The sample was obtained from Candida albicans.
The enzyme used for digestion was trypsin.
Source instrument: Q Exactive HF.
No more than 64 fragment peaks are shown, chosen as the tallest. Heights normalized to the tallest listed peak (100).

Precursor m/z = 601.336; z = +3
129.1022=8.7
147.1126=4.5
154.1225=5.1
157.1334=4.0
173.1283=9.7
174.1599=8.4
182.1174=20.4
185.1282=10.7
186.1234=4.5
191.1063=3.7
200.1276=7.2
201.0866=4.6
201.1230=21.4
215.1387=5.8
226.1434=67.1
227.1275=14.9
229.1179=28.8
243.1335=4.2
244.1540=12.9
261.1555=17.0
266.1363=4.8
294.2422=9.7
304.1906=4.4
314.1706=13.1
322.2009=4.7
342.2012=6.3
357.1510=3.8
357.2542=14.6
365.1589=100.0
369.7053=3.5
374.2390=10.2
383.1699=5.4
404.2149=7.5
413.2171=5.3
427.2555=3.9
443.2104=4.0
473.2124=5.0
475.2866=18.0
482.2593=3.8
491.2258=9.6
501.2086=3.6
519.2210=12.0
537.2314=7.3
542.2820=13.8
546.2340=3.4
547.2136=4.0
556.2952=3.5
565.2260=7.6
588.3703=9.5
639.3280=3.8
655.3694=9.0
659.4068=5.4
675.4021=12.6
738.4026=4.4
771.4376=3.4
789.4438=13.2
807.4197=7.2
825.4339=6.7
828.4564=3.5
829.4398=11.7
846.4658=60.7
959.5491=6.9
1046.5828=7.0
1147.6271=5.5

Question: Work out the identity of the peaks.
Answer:
y(1) +K	147.11
y(2) +N	261.16
y(3) +I	374.24
y(4) +T	475.29
y(5) +L	588.37
y(6) +S	675.40
y(7) +N	789.44
y(8) +G	846.47
y(9) +I	959.55
y(10) +S	1046.58
y(11) +T	1147.63
b(2) +VE	229.12
b(3) +L	342.20
b(5) +AE	542.28
b(6) +L	655.37
y(1)-H2O	129.10
y(7)-H2O	771.44
y(8)-H2O	828.46
y(8)-NH3	829.44
b(7)-H2O	738.40
b(8)-H2O	825.43
a(2)	201.12
int(ELA)	314.17
int(LAEL)	427.26
int(ELAE)	443.21

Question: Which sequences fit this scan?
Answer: VELAELTSIGNSLTINK, 99%

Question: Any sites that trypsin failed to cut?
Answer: None were missed.

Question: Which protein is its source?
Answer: Ecm33p (ECM33, A0A1D8PCY4), residues 246 to 262.